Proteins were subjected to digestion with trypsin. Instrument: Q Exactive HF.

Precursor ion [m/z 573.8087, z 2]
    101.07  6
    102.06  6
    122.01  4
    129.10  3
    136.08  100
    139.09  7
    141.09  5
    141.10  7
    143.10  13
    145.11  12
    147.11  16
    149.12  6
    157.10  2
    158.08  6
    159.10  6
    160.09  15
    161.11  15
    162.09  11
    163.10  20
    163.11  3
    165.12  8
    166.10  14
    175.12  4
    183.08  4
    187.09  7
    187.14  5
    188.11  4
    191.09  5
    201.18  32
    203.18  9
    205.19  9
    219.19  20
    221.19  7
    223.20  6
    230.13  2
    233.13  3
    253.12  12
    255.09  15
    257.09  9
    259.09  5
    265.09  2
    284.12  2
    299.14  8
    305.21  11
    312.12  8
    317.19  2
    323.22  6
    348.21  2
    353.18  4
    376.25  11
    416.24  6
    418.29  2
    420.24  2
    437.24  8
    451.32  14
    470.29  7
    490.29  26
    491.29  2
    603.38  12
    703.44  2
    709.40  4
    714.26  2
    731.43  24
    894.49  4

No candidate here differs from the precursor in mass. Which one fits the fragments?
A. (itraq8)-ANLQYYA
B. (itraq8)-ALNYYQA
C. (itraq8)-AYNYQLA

Best fit: A
Matched b and y ion counts: 6 for A, 2 for B and 1 for C.

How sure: 0.95
Identified fragments:
- 136.08: immonium Y
- 490.29: b2
- 731.43: b4
- 603.38: b3
- 253.12: y2
- 305.21: whole tag
- 376.25: b1
- 101.07: immonium Q
- 894.49: b5
- 703.44: a4